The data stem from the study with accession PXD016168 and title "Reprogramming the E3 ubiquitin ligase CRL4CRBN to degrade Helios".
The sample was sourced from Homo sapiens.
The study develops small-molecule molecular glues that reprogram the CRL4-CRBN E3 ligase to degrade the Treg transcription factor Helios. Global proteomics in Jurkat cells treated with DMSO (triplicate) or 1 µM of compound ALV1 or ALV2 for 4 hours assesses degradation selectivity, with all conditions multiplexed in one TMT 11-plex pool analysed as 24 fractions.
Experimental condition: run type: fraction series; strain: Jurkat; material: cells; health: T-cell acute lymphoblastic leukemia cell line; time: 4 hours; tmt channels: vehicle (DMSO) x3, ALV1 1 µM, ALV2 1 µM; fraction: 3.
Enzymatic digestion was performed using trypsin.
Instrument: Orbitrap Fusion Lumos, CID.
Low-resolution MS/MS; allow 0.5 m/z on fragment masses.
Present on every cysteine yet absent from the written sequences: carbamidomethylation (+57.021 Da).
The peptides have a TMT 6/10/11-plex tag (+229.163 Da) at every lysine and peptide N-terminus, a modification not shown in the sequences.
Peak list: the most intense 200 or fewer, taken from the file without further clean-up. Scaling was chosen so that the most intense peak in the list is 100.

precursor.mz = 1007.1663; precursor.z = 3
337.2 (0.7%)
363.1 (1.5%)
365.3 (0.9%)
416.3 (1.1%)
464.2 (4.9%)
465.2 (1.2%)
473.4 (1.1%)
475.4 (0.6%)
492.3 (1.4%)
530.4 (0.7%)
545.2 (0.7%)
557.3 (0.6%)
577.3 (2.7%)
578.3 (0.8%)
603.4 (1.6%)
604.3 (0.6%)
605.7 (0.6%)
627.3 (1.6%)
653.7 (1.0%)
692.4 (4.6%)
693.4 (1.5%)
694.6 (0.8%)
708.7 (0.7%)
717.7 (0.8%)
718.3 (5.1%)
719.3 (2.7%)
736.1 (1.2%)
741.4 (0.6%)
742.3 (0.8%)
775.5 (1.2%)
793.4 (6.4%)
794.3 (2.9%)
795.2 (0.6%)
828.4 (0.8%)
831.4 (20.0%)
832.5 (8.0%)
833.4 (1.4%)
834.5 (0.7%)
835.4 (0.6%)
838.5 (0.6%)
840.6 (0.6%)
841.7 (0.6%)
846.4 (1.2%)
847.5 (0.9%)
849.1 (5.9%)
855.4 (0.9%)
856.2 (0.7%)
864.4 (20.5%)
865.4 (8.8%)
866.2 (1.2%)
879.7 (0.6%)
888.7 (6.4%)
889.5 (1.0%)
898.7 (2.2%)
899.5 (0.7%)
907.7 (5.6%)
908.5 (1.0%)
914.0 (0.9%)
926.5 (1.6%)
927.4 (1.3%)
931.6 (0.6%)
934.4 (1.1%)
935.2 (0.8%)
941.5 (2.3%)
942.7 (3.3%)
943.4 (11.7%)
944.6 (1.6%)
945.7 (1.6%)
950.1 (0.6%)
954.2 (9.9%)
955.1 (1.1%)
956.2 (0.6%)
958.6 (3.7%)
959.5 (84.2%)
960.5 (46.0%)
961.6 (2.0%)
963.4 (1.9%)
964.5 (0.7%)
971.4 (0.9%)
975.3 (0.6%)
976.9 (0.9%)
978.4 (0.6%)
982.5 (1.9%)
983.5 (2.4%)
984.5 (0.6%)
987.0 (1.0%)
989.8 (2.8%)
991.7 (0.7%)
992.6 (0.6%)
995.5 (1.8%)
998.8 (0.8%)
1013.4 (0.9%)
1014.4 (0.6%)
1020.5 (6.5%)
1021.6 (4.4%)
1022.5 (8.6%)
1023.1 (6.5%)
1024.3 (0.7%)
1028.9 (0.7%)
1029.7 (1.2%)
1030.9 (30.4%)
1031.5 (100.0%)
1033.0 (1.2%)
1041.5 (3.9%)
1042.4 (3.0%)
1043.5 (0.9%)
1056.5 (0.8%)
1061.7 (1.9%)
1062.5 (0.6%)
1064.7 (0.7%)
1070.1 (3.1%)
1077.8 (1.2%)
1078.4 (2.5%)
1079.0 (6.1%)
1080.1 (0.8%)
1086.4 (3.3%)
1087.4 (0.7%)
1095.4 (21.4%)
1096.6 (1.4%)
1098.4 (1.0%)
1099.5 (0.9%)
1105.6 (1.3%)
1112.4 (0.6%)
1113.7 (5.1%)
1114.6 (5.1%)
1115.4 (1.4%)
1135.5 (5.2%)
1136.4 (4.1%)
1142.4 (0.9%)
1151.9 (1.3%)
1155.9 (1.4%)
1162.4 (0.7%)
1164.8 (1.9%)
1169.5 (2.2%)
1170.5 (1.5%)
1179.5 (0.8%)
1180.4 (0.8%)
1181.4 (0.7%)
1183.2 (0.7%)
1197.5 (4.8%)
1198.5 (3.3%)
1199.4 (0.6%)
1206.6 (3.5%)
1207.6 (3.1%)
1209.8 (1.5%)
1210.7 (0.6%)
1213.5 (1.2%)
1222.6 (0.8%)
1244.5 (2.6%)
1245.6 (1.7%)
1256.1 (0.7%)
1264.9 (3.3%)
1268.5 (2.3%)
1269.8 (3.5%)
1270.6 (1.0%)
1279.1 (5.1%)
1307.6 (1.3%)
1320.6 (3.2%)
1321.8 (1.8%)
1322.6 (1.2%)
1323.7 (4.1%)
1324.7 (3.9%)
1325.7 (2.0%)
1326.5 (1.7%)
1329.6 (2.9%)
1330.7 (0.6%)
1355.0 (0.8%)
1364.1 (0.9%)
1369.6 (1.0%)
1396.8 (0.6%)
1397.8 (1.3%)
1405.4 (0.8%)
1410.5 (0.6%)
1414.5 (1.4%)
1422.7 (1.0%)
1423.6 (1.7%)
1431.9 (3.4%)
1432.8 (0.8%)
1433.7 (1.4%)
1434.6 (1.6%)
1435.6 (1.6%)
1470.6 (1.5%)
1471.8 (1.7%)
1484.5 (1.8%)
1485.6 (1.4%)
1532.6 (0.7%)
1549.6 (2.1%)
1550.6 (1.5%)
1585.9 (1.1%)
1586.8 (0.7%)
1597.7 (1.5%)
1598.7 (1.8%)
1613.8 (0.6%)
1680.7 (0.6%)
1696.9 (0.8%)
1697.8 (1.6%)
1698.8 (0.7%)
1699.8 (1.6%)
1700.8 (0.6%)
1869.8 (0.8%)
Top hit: SGTQDIQPGPLFNN(+0.98)NADGVATDITSTR (confidence 0.45); alternatively SGTQDIQPGPLFN(+0.98)NNADGVATDITSTR (confidence 0.35); alternatively SGTQDIQPGPLFNNN(+0.98)ADGVATDITSTR (confidence 0.10)
Precursor neutral mass: 3018.477 Da
Fragment matches (best match): y4 = 464.2; y4 iso1 = 465.2; y5 = 577.3; y5 iso1 = 578.3; y6 = 692.4; y6 iso1 = 693.4; y7 = 793.4; y7 iso1 = 794.3; b6 = 831.4; b6 iso1 = 832.5; y16++ = 849.1; y8 = 864.4; y8 iso1 = 865.4; b7-H2O = 941.5; b16++ = 943.4; y18++ = 954.2; b7 = 959.5; b7 iso1 = 960.5; y10 = 1020.5; y10 iso1 = 1021.6; y20-NH3++ or y20-H2O++ = 1022.5; y20++ = 1030.9; y21++ = 1095.4; b9 = 1113.7; y11 = 1135.5; y11 iso1 = 1136.4; y12 = 1206.6; y12 iso1 = 1207.6; b23-H2O++ = 1269.8; y13 = 1320.6; y13 iso1 = 1321.8; y15 = 1549.6; y15 iso1 = 1550.6